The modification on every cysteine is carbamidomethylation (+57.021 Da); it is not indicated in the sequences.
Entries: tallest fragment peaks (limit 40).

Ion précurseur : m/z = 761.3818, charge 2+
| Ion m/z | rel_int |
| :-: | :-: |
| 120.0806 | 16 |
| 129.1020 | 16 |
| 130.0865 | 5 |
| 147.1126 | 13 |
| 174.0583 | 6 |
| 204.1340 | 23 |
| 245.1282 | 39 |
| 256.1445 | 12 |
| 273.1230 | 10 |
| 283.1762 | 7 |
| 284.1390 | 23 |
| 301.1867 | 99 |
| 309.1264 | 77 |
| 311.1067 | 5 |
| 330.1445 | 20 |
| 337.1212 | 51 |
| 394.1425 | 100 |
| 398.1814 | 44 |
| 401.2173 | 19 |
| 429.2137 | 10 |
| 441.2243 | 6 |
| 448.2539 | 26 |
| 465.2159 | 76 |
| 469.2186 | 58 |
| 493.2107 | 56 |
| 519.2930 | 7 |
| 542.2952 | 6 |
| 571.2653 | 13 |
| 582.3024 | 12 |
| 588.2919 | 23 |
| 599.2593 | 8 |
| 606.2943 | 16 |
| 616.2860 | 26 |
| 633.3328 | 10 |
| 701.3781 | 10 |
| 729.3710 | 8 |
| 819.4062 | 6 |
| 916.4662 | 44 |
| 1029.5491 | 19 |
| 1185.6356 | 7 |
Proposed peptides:
1. [Acetyl]-MYGVLPWNAFPGK, 0.99
PTMs: acetylation on the N-terminus
Formula: C74H104N16O17S
Error: +0.3 ppm
Bonds covered: 12 of 12
Source protein: Myelin proteolipid protein (PLP1, P60201)
Measured neutral mass: 1520.749 Da
Stretches of unproven order: none
Peaks accounted for: {"y1+": 147.1126, "y2+": 204.1340, "y3+": 301.1867, "y4+": 448.2539, "y5+": 519.2930, "y6+": 633.3328, "y7+": 819.4062, "y8+": 916.4662, "y9+": 1029.5491, "y11+": 1185.6356, "b1+": 174.0583, "b2+": 337.1212, "b3+": 394.1425, "b4+": 493.2107, "b5+": 606.2943, "y1-H2O+": 129.1020, "y1-NH3+": 130.0865, "y3-H2O+": 283.1762, "a2+": 309.1264, "a4+": 465.2159, "internal-FP": 245.1282, "internal-PW-CO": 256.1445, "internal-PW": 284.1390, "internal-PWN": 398.1814, "internal-PWNA": 469.2186, "internal-PWNAF": 616.2860, "imm. F": 120.0806}

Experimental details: Organism(s): Homo sapiens. Digest: trypsin. Tandem mass spectra were obtained by HCD.